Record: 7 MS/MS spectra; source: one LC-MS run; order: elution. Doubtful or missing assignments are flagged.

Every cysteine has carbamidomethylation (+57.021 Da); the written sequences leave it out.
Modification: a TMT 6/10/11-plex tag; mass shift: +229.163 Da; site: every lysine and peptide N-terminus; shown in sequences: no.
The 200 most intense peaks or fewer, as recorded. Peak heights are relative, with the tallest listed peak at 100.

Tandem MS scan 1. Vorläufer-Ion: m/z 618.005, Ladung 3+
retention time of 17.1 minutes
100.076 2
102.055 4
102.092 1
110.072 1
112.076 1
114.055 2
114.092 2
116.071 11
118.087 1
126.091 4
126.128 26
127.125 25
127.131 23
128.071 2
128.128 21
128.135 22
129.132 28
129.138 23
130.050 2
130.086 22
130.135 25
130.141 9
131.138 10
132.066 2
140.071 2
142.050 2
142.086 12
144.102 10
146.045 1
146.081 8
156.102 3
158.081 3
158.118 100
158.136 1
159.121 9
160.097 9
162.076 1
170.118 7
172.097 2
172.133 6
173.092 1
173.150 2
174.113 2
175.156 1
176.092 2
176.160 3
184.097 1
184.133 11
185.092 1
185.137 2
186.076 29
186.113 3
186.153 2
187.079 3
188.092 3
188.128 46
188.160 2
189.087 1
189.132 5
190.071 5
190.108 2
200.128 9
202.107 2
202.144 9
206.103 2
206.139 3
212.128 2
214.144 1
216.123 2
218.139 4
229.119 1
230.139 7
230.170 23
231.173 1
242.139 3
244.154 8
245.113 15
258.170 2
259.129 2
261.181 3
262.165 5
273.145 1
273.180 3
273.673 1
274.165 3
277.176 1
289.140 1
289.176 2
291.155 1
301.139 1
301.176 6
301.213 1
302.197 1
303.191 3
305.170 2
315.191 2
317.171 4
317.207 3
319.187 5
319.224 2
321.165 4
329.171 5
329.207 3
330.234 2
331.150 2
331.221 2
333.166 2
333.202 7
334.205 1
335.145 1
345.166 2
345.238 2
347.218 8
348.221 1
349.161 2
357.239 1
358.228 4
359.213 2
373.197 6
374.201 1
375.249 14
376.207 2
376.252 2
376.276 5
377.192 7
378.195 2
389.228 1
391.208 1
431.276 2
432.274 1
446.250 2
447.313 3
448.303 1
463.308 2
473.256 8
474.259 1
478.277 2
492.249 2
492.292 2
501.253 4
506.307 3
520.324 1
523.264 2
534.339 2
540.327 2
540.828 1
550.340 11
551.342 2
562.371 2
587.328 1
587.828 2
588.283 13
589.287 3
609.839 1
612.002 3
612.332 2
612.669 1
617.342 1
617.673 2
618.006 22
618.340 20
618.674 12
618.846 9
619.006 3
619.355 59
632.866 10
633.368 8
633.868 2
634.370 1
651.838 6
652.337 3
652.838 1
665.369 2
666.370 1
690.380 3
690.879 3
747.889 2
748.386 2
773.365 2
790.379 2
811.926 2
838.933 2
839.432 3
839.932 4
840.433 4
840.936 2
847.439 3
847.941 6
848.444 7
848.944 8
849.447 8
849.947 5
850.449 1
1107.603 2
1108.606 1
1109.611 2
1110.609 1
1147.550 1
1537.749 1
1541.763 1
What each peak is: y1 +K (376.276), y2 +S (463.308), y3 +S (550.340), y4 +D (665.369), y6++ +GK (540.327), y8++ +GQ (632.866), y9++ +D (690.380), y10++ +N[Deamidated] (747.889), b1 +Q (358.228), b2 +N[Deamidated] (473.256), b3 +D (588.283), b5 +GQ (773.365), b8++ +GKD (651.838), a1 (330.234), p-H2O+++ (612.002), p+++ (618.006), intact tag (230.170), reporter ion (126.128), reporter ion (127.125), reporter ion (127.131), reporter ion (128.128), reporter ion (128.135), reporter ion (129.132), reporter ion (129.138), reporter ion (130.135), reporter ion (130.141), reporter ion (131.138), intact tag isotope (231.173), b2 isotope (474.259), y6++ isotope (540.828), y3 isotope (551.342), b3 isotope (589.287), p-H2O+++ isotope (612.332), p-H2O+++ 2nd isotope (612.669), p+++ isotope (618.340), p+++ 2nd isotope (618.674), p+++ 3rd isotope (619.006), y8++ isotope (633.368), y8++ 2nd isotope (633.868), y8++ 3rd isotope (634.370), b8++ isotope (652.337), b8++ 2nd isotope (652.838), y4 isotope (666.370), y9++ isotope (690.879), y10++ isotope (748.386)
Putative IDs: {"QN[Deamidated]DGQGKDSSK": "about even, 60%", "Q[Deamidated]NDGQGKDSSK": "less likely, 15%"}

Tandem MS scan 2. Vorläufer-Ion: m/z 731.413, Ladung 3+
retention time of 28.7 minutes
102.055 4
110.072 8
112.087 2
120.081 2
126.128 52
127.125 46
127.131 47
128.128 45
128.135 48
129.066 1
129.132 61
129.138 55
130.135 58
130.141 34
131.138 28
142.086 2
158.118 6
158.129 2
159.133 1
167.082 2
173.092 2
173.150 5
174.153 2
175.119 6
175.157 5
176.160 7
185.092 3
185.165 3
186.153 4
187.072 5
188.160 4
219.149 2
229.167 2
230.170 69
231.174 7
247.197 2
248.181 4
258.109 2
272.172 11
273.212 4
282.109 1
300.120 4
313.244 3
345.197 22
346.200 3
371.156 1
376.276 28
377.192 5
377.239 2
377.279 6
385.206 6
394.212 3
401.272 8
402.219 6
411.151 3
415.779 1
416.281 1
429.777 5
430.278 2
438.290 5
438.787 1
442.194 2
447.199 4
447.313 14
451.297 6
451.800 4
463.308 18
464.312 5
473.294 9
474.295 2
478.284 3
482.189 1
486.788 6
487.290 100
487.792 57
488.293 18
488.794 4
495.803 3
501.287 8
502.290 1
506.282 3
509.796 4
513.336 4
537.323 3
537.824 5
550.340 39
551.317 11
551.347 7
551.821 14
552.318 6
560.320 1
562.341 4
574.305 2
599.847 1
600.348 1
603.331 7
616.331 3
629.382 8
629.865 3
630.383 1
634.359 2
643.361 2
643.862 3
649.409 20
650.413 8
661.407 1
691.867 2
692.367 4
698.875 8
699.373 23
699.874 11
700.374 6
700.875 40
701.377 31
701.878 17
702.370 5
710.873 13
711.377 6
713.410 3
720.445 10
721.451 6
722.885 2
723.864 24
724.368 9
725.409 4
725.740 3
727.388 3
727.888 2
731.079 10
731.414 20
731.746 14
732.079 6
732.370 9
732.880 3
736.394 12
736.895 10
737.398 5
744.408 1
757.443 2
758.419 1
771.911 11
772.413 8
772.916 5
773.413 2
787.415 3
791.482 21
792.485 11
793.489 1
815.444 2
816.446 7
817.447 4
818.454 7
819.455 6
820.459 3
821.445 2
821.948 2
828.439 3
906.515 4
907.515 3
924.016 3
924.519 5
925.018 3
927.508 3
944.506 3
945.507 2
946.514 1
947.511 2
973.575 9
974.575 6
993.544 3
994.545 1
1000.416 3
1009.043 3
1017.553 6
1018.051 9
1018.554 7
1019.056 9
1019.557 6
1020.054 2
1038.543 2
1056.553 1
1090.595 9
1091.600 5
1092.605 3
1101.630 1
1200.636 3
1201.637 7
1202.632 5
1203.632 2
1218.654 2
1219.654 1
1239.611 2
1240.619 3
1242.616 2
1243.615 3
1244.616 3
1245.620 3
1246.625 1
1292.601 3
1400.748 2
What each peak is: y1 +K (376.276), y2 +S (463.308), y3 +S (550.340), y4 +V (649.409), y5 +A (720.445), y6 +A (791.482), y7 +D (906.515), y8 +S (993.544), y9 +P (1090.595), y10 +Q (1218.654), y14++ (924.016), b1 +N[Deamidated] (345.197), b2 +G (402.219), b3 +V (501.287), b4++ +K (429.777), b5 +D (973.575), b5++ (487.290), b6 +Q (1101.630), b6++ (551.317), b7++ +P (599.847), b8++ +S (643.361), b9 +D (1400.748), b9++ (700.875), b10++ +A (736.394), b11++ +A (771.911), b12++ +V (821.445), y10-H2O (1200.636), y10-NH3 (1201.637), b5-H2O++ (478.284), b8-H2O++ (634.359), b9-H2O++ (691.867), b9-NH3++ (692.367), b10-H2O++ (727.388), a3 (473.294), p-NH3+++ (725.409), p+++ (731.079), internal PS-H2O (167.082), internal PS (185.092), internal DA (187.072), internal DAA (258.109), internal PSD-H2O (282.109), internal PSD (300.120), internal PSDA (371.156), internal PSDAA (442.194), internal GVKD (629.382), intact tag (230.170), reporter ion (126.128), reporter ion (127.125), reporter ion (127.131), reporter ion (128.128), reporter ion (128.135), reporter ion (129.132), reporter ion (129.138), reporter ion (130.135), reporter ion (130.141), reporter ion (131.138), intact tag isotope (231.174), b1 isotope (346.200), y1 isotope (377.279), b4++ isotope (430.278), y2 isotope (464.312), a3 isotope (474.295), b5++ isotope (487.792), b5++ 2nd isotope (488.293), b5++ 3rd isotope (488.794), b3 isotope (502.290), y3 isotope (551.347), b6++ isotope (551.821), b6++ 2nd isotope (552.318), b7++ isotope (600.348), internal GVKD isotope (630.383), b8++ isotope (643.862), y4 isotope (650.413), b9++ isotope (701.377), b9++ 2nd isotope (701.878), y5 isotope (721.451), p-NH3+++ isotope (725.740), b10-H2O++ isotope (727.888), p+++ isotope (731.414), p+++ 2nd isotope (731.746), p+++ 3rd isotope (732.079), b10++ isotope (736.895), b10++ 2nd isotope (737.398), b11++ isotope (772.413), b11++ 2nd isotope (772.916), b11++ 3rd isotope (773.413), y6 isotope (792.485), y6 2nd isotope (793.489), b12++ isotope (821.948), y7 isotope (907.515), y14++ isotope (924.519), y14++ 2nd isotope (925.018), b5 isotope (974.575), y8 isotope (994.545), y9 isotope (1091.600), y9 2nd isotope (1092.605), y10-NH3 isotope (1202.632), y10-NH3 2nd isotope (1203.632), y10 isotope (1219.654)
Putative IDs: {"N[Deamidated]GVKDQPSDAAVSSK at M+1": "highly likely, 90%"}
Theoretical neutral mass: 2190.2101 Da | Explained intensity: 75% | Source protein: Mitogen-activated protein kinase 9 (Mapk9, Q9WTU6)

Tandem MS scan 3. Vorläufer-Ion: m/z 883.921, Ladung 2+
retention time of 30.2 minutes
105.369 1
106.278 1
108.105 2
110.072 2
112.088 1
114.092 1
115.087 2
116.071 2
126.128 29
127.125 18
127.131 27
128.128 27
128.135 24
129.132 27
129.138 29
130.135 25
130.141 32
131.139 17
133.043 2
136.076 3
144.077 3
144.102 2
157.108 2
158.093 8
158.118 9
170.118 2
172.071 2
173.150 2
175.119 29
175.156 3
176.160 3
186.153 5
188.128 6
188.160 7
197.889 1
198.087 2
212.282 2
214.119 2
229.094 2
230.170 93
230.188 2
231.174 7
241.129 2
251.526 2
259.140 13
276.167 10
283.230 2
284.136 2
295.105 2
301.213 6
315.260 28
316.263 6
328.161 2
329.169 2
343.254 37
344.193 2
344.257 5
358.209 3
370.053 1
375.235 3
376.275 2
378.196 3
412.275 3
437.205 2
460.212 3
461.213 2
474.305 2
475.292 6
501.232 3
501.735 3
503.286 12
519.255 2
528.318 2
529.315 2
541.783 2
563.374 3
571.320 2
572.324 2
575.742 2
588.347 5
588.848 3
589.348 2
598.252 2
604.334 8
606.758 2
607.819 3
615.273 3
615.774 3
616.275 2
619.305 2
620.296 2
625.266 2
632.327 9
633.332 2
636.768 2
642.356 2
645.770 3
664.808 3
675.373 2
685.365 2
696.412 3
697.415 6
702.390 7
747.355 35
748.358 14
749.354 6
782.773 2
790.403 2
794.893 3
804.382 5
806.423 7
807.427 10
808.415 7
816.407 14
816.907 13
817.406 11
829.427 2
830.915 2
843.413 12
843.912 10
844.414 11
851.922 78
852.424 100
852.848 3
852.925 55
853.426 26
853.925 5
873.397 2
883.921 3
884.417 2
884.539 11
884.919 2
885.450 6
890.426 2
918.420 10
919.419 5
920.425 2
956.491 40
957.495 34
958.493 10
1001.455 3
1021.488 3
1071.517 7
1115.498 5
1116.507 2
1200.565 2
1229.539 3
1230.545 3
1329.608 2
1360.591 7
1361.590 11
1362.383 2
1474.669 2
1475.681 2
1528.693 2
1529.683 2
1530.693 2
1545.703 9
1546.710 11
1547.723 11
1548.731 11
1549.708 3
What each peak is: y1 +R (175.119), y2 +T (276.167), y3 +V (375.235), y4 +V (474.305), y5 +N (588.347), y6 +N (702.390), b1 +L (343.254), b2 +C (503.286), b3 +E (632.327), b4 +N[Deamidated] (747.355), b5 +G (804.382), b6 +N (918.420), y1-H2O (157.108), y1-NH3 (158.093), y2-NH3 (259.140), y3-NH3 (358.209), y5-NH3 (571.320), y6-NH3 (685.365), y9-CH4SO (956.491), y10-CH4SO (1071.517), y11-CH4SO (1200.565), y12-CH4SO (1360.591), b7-CH4SO (1001.455), b8-CH4SO (1115.498), b9-CH4SO (1229.539), a1 (315.260), a2 (475.292), a3 (604.334), a6 (890.426), p-CH4SO++ (851.922), p++ (883.921), internal NNV (328.161), Imm-R-NH3 (112.088), Imm-C(cam) (133.043), intact tag (230.170), reporter ion (126.128), reporter ion (127.125), reporter ion (127.131), reporter ion (128.128), reporter ion (128.135), reporter ion (129.132), reporter ion (129.138), reporter ion (130.135), reporter ion (130.141), reporter ion (131.139), intact tag isotope (231.174), a1 isotope (316.263), b1 isotope (344.257), y5 isotope (589.348), b3 isotope (633.332), b4 isotope (748.358), p-CH4SO++ isotope (852.424), p-CH4SO++ 2nd isotope (852.925), p-CH4SO++ 3rd isotope (853.426), p++ isotope (884.417), p++ 2nd isotope (884.919), b6 isotope (919.419), b6 2nd isotope (920.425), y9-CH4SO isotope (957.495), y9-CH4SO 2nd isotope (958.493), b8-CH4SO isotope (1116.507), b9-CH4SO isotope (1230.545)
Putative IDs: {"LCEN[Deamidated]GNM[Oxidation]NNVVTR": "almost certain, 99%"}
Theoretical neutral mass: 1765.8290 Da | Explained intensity: 73% | Source protein: Ubiquitin carboxyl-terminal hydrolase 15 (Usp15, Q8R5H1)

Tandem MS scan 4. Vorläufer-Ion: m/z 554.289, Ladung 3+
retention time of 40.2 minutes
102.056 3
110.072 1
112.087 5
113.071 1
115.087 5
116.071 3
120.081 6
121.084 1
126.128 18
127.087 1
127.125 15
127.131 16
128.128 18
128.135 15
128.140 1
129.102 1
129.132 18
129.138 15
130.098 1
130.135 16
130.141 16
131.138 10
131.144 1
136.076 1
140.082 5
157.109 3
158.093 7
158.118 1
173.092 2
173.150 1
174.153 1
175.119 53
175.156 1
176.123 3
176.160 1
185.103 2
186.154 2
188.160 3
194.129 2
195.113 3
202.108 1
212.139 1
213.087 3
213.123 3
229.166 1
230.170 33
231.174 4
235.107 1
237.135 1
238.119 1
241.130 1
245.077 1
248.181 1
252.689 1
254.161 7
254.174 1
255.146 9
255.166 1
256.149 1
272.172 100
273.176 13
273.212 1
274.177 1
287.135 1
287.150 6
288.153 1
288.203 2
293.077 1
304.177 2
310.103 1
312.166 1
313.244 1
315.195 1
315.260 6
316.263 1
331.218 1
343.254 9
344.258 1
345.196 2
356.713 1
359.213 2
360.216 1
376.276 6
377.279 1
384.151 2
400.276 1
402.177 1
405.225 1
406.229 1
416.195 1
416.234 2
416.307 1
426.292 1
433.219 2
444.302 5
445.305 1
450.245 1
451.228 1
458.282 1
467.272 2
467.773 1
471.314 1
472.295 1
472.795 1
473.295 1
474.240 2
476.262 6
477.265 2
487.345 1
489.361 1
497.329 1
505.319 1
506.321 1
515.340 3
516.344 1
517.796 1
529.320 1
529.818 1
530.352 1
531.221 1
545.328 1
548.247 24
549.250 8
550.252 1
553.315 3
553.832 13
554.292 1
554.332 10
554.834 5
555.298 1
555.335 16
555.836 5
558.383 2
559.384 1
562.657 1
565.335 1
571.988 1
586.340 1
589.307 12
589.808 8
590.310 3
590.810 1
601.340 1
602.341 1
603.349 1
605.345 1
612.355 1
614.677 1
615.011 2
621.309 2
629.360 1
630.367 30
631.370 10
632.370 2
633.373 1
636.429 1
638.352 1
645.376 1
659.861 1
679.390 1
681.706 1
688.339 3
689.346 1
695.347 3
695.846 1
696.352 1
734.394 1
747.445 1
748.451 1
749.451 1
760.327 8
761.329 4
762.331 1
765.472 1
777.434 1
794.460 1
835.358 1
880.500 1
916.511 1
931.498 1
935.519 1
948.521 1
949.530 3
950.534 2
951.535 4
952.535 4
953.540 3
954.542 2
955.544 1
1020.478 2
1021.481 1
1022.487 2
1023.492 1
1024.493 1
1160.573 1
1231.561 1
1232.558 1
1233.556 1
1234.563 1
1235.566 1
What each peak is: none made
Putative IDs: unassigned

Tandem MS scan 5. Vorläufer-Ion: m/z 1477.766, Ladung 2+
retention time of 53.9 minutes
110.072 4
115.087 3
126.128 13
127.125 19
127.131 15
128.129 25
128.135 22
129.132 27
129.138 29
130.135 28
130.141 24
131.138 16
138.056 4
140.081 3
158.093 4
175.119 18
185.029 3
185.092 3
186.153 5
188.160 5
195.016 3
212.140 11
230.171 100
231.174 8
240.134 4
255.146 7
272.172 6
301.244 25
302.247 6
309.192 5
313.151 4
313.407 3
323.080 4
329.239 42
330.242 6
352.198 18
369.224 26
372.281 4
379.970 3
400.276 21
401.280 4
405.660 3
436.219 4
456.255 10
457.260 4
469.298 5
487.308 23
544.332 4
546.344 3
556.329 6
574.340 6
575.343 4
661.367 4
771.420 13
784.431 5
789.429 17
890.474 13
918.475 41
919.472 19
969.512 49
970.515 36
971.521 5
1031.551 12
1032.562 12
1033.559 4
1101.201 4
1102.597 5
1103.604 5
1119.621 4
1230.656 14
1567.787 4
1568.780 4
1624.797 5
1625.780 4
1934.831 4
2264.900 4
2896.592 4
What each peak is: y1 +R (175.119), y2 +P (272.172), y3 +P (369.224), y4 +S (456.255), y7 +SLQ (784.431), y9 +GQ (969.512), y15 (1567.787), y16 +G (1624.797), b1 +V (329.239), b2 +A (400.276), b3 +S (487.308), b4 +S (574.340), b5 +S (661.367), b6 +Q (789.429), b7 +E (918.475), b8 +L (1031.551), b9 +A (1102.597), b10 +Q (1230.656), y1-NH3 (158.093), y2-NH3 (255.146), y3-NH3 (352.198), b3-H2O (469.298), b4-H2O (556.329), b6-H2O (771.420), a1 (301.244), a2 (372.281), a4 (546.344), a7 (890.474), internal SP (185.092), internal PAA (240.134), internal QSP (313.151), intact tag (230.171), reporter ion (126.128), reporter ion (127.125), reporter ion (127.131), reporter ion (128.129), reporter ion (128.135), reporter ion (129.132), reporter ion (129.138), reporter ion (130.135), reporter ion (130.141), reporter ion (131.138), intact tag isotope (231.174), a1 isotope (302.247), b1 isotope (330.242), b2 isotope (401.280), y4 isotope (457.260), b4 isotope (575.343), b7 isotope (919.472), y9 isotope (970.515), y9 2nd isotope (971.521), b8 isotope (1032.562), b8 2nd isotope (1033.559), b9 isotope (1103.604), y15 isotope (1568.780)
Putative IDs: {"VASSSQELAQVGPAAMLN[Deamidated]GQSLQSPPR at M+1": "highly likely, 90%"}
Theoretical neutral mass: 2952.5178 Da | Explained intensity: 90% | Source protein: Synaptopodin 2-like protein (Synpo2l, Q8BWB1)

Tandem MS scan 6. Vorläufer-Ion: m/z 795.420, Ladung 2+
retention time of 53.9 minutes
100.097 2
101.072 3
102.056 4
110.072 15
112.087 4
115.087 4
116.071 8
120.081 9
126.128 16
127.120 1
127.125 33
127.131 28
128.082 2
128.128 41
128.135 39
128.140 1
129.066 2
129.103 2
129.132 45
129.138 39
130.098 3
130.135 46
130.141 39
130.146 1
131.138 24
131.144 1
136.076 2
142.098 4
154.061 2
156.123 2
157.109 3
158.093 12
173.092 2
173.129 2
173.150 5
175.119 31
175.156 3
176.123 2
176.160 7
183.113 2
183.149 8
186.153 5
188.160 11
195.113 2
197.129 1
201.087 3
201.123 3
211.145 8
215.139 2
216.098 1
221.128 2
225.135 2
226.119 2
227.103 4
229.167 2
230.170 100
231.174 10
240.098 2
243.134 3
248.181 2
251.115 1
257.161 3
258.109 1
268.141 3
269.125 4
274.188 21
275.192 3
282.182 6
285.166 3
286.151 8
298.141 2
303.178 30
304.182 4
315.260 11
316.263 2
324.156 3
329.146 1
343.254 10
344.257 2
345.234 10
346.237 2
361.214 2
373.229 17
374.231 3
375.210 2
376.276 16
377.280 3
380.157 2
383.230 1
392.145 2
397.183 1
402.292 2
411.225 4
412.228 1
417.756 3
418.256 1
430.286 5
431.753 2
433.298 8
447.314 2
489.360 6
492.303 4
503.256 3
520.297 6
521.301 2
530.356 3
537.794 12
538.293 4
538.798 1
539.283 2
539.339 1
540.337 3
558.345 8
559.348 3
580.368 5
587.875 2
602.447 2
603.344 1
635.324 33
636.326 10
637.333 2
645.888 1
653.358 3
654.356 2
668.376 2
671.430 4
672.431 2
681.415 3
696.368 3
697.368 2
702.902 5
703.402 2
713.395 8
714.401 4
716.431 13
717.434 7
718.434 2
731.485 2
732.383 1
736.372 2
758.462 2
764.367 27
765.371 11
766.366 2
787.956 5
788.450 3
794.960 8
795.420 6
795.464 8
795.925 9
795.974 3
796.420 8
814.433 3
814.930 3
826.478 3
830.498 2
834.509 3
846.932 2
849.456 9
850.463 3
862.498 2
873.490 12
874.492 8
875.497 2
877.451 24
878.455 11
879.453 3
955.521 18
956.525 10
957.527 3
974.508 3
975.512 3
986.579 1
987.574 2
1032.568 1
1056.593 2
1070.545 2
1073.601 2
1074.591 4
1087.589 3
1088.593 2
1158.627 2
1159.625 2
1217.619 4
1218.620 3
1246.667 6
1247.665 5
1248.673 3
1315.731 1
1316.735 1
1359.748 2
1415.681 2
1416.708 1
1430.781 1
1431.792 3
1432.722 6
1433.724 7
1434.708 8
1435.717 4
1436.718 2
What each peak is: none made
Putative IDs: none found

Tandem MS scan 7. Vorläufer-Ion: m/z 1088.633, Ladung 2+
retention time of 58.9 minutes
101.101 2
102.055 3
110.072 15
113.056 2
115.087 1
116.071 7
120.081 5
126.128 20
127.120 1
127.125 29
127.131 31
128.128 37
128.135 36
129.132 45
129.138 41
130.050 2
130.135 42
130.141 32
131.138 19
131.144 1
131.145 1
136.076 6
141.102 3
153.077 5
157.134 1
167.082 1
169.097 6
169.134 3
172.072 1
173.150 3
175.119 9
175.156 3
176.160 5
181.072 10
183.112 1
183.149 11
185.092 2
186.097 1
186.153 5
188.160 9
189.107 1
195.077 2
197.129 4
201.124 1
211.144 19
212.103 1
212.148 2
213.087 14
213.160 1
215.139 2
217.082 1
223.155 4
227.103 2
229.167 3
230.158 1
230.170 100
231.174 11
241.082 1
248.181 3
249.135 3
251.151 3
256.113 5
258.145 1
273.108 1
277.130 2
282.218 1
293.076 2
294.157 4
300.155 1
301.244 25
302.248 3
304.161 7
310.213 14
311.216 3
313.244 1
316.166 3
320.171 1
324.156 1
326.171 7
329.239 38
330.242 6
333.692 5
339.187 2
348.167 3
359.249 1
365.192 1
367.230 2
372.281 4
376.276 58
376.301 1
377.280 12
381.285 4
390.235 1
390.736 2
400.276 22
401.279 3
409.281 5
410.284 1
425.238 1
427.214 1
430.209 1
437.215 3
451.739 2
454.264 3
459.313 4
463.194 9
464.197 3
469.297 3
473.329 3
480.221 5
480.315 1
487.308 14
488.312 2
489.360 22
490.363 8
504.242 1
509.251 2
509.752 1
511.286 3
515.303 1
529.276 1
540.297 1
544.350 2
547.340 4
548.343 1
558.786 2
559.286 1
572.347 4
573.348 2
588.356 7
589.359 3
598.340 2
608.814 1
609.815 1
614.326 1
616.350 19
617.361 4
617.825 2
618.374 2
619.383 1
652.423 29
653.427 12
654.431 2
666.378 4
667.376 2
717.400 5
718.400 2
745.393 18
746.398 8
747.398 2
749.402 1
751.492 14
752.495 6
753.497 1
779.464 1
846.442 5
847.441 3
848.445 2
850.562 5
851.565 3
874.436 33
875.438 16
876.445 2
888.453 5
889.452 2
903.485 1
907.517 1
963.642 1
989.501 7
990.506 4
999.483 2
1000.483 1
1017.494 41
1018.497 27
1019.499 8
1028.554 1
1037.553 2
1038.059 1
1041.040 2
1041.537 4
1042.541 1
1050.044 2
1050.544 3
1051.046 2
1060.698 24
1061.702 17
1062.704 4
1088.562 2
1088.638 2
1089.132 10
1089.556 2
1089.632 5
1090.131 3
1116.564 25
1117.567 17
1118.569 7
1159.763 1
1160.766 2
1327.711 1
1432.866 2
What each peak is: y1 +K (376.276), y2 +L (489.360), y3 +Y (652.423), y4 +V (751.492), y5 +V (850.562), y6 +L (963.642), y7 +P (1060.698), y8 +V (1159.763), b1 +V (329.239), b2 +A (400.276), b3 +S (487.308), b4 +E (616.350), b5 +E (745.393), b6 +E (874.436), b7 +E[Methyl] (1017.494), b8 +V (1116.564), y1-NH3 (359.249), b3-H2O (469.297), b4-H2O (598.340), b7-H2O (999.483), a1 (301.244), a2 (372.281), a3 (459.313), a4 (588.356), a5 (717.400), a6 (846.442), a7 (989.501), a8 (1088.562), internal VP-CO (169.134), internal PL-CO (183.149), internal VP (197.129), internal PL (211.144), internal LV (213.160), internal SE (217.082), internal EE[Methyl] (273.108), internal VPL (310.213), internal VPLV (409.281), internal PLVVY (572.347), Imm-E (102.055), Imm-Y (136.076), intact tag (230.170), reporter ion (126.128), reporter ion (127.120), reporter ion (127.125), reporter ion (127.131), reporter ion (128.128), reporter ion (128.135), reporter ion (129.132), reporter ion (129.138), reporter ion (130.135), reporter ion (130.141), reporter ion (131.138), reporter ion (131.144), reporter ion (131.145), internal PL isotope (212.148), intact tag isotope (231.174), a1 isotope (302.248), internal VPL isotope (311.216), b1 isotope (330.242), y1 isotope (377.280), b2 isotope (401.279), internal VPLV isotope (410.284), b3 isotope (488.312), y2 isotope (490.363), internal PLVVY isotope (573.348), a4 isotope (589.359), y3 isotope (653.427), y3 2nd isotope (654.431), a5 isotope (718.400), b5 isotope (746.398), b5 2nd isotope (747.398), y4 isotope (752.495), y4 2nd isotope (753.497), a6 isotope (847.441), a6 2nd isotope (848.445), y5 isotope (851.565), b6 isotope (875.438), b6 2nd isotope (876.445), a7 isotope (990.506), b7-H2O isotope (1000.483), b7 isotope (1018.497), b7 2nd isotope (1019.499), y7 isotope (1061.702), y7 2nd isotope (1062.704), b8 isotope (1117.567), b8 2nd isotope (1118.569)
Putative IDs: {"VASEEEE[Methyl]VPLVVYLK": "about even, 55%", "VASEEE[Methyl]EVPLVVYLK": "less likely, 35%"}
Source protein: Synaptopodin (Synpo, Q8CC35)

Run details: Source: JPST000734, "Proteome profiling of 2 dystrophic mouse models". Organism(s): Mus musculus. Recorded for this sample: strain: C57BL/6 background; material: tibialis anterior muscle; health: mixed: healthy and Duchenne muscular dystrophy models; time: 16 weeks of age; multiplexed genotypes: wild type, mdx, mdx52 (3 mice each); fraction: IEF fraction 35. The peptides come from proteins digested with trypsin. The mass spectrometer used was Q Exactive, with HCD as the fragmentation method.